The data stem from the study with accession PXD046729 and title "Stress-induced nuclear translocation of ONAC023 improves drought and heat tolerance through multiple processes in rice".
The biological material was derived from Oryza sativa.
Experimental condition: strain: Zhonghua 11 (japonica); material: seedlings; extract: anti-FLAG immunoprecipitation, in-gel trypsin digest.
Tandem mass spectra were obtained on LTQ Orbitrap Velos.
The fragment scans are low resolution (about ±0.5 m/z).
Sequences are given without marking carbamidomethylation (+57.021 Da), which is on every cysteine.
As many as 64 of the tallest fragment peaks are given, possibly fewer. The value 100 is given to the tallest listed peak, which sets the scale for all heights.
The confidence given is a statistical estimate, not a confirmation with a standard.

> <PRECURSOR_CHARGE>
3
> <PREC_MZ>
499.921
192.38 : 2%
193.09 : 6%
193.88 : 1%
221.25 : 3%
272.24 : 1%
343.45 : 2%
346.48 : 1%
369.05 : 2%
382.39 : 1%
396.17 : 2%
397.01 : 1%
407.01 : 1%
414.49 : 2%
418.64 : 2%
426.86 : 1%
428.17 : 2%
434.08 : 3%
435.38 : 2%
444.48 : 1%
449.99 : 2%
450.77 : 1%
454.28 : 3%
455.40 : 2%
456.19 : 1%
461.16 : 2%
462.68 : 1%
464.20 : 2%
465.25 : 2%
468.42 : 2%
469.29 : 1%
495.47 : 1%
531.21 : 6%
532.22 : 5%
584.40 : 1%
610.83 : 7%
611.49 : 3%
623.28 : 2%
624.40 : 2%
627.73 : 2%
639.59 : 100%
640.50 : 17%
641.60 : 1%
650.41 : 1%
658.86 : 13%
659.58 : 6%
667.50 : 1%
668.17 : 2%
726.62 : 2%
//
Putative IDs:
1) TK(ac)ACRISVAVT(ph)K(ac), tentative, 40%
2) (ac)-TKACRISVAVT(ph)K(ac), speculative, 30%
3) T(ph)K(ac)ACRISVAVTK(ac), speculative, 15%
4) TK(ac)ACRIS(ph)VAVTK(ac), speculative, 5%
The fragments leave the site open.
Precursor neutral mass: 1496.741 Da
Fragment assignments for the leading candidate: y5 639.59, b5 659.58, y5 isotope 640.50